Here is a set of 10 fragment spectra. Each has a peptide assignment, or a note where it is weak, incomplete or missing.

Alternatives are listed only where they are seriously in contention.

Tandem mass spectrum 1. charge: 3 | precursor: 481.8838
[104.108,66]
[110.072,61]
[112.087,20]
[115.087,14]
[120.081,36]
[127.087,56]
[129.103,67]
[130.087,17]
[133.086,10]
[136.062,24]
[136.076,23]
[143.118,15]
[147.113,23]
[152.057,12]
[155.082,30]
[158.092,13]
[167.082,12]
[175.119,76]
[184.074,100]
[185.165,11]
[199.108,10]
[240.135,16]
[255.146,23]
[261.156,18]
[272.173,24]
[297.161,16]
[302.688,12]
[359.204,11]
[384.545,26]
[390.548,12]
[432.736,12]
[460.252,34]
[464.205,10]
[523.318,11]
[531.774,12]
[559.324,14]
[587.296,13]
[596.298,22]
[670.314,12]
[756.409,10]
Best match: GPESPRS(ph)PASHGGK (doubtful, 30%); or GPES(ph)PRSPASHGGK (doubtful, 30%); or GPESPRSPAS(ph)HGGK (doubtful, 25%)
Positional isomers that this scan does not fully resolve.
Neutral mass: 1442.630 Da
Fragment assignments (best match):
immonium H 110.07
immonium R-NH3 112.09
a2 127.09
y1-H2O 129.10
y1-NH3 130.09
y1 147.11
b2 155.08
y3 261.16
y11-H3PO4++ 531.77
y12-H3PO4++ 596.30

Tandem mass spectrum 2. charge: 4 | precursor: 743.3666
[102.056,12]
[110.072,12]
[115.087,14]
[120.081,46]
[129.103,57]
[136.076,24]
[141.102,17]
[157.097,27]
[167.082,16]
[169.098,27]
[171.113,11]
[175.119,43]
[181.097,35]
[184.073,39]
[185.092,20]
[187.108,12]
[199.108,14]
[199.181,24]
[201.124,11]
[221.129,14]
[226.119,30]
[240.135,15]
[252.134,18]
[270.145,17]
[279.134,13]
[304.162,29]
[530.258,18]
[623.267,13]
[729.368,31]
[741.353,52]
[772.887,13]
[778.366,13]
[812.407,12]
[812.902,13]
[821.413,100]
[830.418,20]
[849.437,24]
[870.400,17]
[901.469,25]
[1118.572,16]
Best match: LLKDSYEPTAIPSPPRPWT(ph)PNPEER (fairly confident, 90%)
Share of listed intensity explained: 58%; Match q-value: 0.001; Neutral mass: 2969.437 Da
Fragment assignments:
immonium E 102.06
immonium Y 136.08
int(PS-CO) 157.10
int(PS-H2O) 167.08
int(PT-CO) 171.11
y1 175.12
int(PT-H2O) 181.10
int(PS) 185.09
int(PT) 199.11
a2 199.18
int(PTA-H2O) 252.13
int(PTA) 270.15
y2 304.16
y4 530.26
y12-H3PO4++ 729.37
y6 741.35
y13-H3PO4++ 772.89
y14-H3PO4++ 821.41
b7 849.44
y14++ 870.40
b10 1118.57

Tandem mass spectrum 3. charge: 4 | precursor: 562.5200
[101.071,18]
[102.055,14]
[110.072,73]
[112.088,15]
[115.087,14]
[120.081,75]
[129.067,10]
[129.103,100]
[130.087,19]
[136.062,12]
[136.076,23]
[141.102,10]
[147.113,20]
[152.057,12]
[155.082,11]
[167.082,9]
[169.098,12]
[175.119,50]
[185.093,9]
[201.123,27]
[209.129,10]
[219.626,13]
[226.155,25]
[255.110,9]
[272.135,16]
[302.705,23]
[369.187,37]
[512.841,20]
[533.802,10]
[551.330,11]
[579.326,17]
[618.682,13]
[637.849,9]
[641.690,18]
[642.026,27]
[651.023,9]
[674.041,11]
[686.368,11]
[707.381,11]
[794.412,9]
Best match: DRPPIAGAFDDITHRPS(ph)SSK (doubtful, 30%); or DRPPIAGAFDDIT(ph)HRPSSSK (doubtful, 25%); or DRPPIAGAFDDITHRPSS(ph)SK (doubtful, 20%); or DRPPIAGAFDDITHRPSSS(ph)K (doubtful, 20%)
Positional isomers that this scan does not fully resolve.
Neutral mass: 2246.051 Da
Fragment assignments (best match):
immonium H 110.07
immonium R-NH3 112.09
immonium F 120.08
y1-H2O 129.10
y1-NH3 130.09
y1 147.11
b2-NH3 255.11
b2 272.14
b3 369.19
a5 551.33
b5 579.33
b7 707.38

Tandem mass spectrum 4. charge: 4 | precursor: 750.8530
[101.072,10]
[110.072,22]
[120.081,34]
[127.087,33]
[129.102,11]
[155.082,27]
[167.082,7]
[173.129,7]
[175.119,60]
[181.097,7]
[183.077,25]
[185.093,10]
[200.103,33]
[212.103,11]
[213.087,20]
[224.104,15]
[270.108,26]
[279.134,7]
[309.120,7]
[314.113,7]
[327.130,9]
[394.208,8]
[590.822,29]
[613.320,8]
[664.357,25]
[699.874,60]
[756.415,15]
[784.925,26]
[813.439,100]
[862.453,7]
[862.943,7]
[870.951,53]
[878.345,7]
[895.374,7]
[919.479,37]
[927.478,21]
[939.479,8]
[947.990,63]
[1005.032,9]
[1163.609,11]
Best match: AQNGGPM(ox)S(ph)PGLGPDGGLAFPRPAFTQAHR (fairly confident, 90%)
Share of listed intensity explained: 88%; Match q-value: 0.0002; Neutral mass: 2999.383 Da
Fragment assignments:
immonium Q 101.07
immonium H 110.07
immonium F 120.08
int(GP-CO) 127.09
int(GP) 155.08
y1 175.12
b2-NH3 183.08
int(PD-CO) 185.09
b2 200.10
int(GGP) 212.10
int(PD) 213.09
int(GPD) 270.11
int(GPDG) 327.13
y10++ 590.82
y17+++ 613.32
y11++ 664.36
y12++ 699.87
y13++ 756.42
y14++ 784.93
y15++ 813.44
y16++ 870.95
b10-H3PO4 895.37
y17++ 919.48
y8 927.48
y18-NH3++ 939.48
y18++ 947.99
y10-NH3 1163.61

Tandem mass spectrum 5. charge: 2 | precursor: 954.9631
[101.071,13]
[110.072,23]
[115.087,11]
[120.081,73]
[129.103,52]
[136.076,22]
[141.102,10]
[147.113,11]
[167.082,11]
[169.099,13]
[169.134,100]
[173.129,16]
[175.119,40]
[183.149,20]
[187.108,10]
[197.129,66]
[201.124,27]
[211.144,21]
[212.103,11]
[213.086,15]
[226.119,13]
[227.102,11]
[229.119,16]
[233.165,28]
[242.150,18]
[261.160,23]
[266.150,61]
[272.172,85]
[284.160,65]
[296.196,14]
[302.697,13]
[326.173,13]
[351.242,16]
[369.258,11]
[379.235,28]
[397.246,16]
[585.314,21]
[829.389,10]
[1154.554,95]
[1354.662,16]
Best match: LFPVSLPVEEDMIS(ph)PR (fairly confident, 90%)
Share of listed intensity explained: 48%; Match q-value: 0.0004; Neutral mass: 1907.912 Da
Fragment assignments:
immonium F 120.08
y1 175.12
a2 233.17
b2 261.16
int(PVS-H2O) 266.15
y2 272.17
int(PVS) 284.16
int(PVE) 326.17
int(PVSL) 397.25
y5-H3PO4 585.31
y7-H3PO4 829.39
y10-H3PO4 1154.55
y12-H3PO4 1354.66

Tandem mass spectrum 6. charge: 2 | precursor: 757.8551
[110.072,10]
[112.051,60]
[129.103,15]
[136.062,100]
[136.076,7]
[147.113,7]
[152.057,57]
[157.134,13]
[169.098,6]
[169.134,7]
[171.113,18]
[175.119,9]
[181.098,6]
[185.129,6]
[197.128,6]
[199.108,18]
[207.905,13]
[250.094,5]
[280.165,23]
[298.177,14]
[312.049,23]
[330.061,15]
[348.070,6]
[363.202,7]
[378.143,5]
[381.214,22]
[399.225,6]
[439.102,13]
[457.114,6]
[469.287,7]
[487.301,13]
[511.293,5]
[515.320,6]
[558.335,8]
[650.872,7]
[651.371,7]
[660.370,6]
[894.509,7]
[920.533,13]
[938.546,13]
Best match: TPVT(ph)PTS(ph)IAPSRK (tentative, 40%); or TPVT(ph)PT(ph)SIAPSRK (doubtful, 30%); or T(ph)PVTPTS(ph)IAPSRK (doubtful, 15%); or T(ph)PVTPT(ph)SIAPSRK (doubtful, 10%)
Positional isomers that this scan does not fully resolve.
Neutral mass: 1513.696 Da
Fragment assignments (best match):
y1-H2O 129.10
y1 147.11
a2 171.11
b2-H2O 181.10
b2 199.11
b3-H2O 280.17
b3 298.18
int(PVT(ph)) 378.14
b4-H3PO4 381.21
y4-H2O 469.29
y4 487.30
y5 558.34
y9-H3PO4 938.55

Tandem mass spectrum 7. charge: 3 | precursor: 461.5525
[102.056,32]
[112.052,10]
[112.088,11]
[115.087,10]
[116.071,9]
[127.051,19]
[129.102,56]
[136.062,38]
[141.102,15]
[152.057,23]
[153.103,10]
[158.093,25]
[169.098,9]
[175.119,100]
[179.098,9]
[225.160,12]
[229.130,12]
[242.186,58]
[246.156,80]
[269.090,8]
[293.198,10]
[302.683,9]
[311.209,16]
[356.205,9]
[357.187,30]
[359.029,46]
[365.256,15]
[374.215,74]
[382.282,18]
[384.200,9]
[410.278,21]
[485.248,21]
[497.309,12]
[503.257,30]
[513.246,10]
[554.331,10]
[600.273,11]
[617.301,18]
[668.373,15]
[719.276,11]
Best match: KLS(ph)VSGNNEQAR (leaning, 70%); or KLSVS(ph)GNNEQAR (doubtful, 30%)
Positional isomers that this scan does not fully resolve.
Neutral mass: 1381.636 Da
Fragment assignments (best match):
immonium E 102.06
immonium R-NH3 112.09
y1-NH3 158.09
y1 175.12
y3-NH3++ 179.10
b2-NH3 225.16
y2-NH3 229.13
b2 242.19
y2 246.16
b3-H3PO4 311.21
y3-H2O 356.21
y3-NH3 357.19
y3 374.22
b4-H3PO4 410.28
y4-H2O 485.25
b5-H3PO4 497.31
y4 503.26
b6-H3PO4 554.33
y5-NH3 600.27
y5 617.30
b7-H3PO4 668.37

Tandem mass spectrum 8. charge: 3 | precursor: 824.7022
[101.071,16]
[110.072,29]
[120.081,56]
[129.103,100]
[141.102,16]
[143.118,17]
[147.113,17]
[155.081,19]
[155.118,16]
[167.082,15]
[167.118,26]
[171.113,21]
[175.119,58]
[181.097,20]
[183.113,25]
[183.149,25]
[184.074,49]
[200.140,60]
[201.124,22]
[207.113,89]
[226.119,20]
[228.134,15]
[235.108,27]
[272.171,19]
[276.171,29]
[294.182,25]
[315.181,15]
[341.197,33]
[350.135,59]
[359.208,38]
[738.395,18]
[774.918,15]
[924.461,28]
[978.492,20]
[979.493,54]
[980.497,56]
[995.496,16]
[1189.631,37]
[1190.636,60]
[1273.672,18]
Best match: SFDISAKS(ph)PVS(ph)PTAGEFTFAPR (tentative, 45%); or SFDIS(ph)AKSPVS(ph)PTAGEFTFAPR (doubtful, 15%); or SFDISAKS(ph)PVSPT(ph)AGEFTFAPR (doubtful, 10%); or SFDISAKSPVS(ph)PT(ph)AGEFTFAPR (doubtful, 10%)
Positional isomers that this scan does not fully resolve.
Neutral mass: 2471.085 Da
Fragment assignments (best match):
immonium F 120.08
y1 175.12
a2 207.11
b2 235.11
y2 272.17
b3 350.14
y6 738.40
y8 924.46
y9 995.50

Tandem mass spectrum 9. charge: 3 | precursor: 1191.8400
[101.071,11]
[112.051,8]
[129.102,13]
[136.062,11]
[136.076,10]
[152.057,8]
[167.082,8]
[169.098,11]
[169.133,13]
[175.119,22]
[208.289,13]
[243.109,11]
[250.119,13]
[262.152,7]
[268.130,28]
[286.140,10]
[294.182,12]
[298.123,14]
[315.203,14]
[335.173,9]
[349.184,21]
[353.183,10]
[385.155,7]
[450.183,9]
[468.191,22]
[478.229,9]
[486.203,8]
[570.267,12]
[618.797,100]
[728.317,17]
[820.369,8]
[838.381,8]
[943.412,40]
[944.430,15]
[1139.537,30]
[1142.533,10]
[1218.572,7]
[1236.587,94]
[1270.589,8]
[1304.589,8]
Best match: SMPST(ph)PATT(ph)PPGSTIQSMQNYPPVSQSYESSR (doubtful, 20%); or SMPS(ph)TPATT(ph)PPGSTIQSMQNYPPVSQSYESSR (doubtful, 15%); or S(ph)MPSTPATT(ph)PPGSTIQSMQNYPPVSQSYESSR (doubtful, 15%); or SMPSTPAT(ph)T(ph)PPGSTIQSMQNYPPVSQSYESSR (doubtful, 5%)
Positional isomers that this scan does not fully resolve.
Neutral mass: 3572.498 Da
Fragment assignments (best match):
immonium Q 101.07
immonium Y 136.08
int(PA) 169.10
y1 175.12
int(QN) 243.11
y2 262.15
int(PPV) 294.18
b3-H2O 298.12
y3 349.18
b4-H2O 385.16
y4 478.23
b5-H3PO4 486.20
y10++ 570.27
y11++ 618.80
y6 728.32
y8 943.41
y10 1139.54
y11-H2O 1218.57
y11 1236.59
y23++ 1270.59

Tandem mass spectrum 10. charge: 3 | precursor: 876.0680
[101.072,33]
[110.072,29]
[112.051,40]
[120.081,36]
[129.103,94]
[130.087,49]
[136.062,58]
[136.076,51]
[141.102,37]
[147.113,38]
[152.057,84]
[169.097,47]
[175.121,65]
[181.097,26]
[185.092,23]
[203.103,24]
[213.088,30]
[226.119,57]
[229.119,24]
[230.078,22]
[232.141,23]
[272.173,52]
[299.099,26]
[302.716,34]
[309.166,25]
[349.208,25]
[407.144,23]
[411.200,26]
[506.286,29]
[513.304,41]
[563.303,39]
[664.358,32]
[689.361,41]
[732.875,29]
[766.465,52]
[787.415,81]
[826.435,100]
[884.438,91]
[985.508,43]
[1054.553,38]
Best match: TTNDSVLTDTGDDLS(ph)GSTPRPPATK (doubtful, 20%); or TTNDSVLTDTGDDLSGST(ph)PRPPATK (doubtful, 15%); or TTNDS(ph)VLTDTGDDLSGSTPRPPATK (doubtful, 10%)
Positional isomers that this scan does not fully resolve.
Neutral mass: 2625.182 Da
Fragment assignments (best match):
y1-H2O 129.10
y1-NH3 130.09
y1 147.11
b2-H2O 185.09
b2 203.10
y10++ 506.29
y5 513.30
y7 766.47

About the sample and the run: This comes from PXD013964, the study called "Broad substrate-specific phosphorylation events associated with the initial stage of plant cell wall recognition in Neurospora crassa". Sample origin: Neurospora crassa. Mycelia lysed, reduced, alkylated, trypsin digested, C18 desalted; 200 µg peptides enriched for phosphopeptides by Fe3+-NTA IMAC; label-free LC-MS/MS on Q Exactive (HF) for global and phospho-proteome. The digestion used trypsin.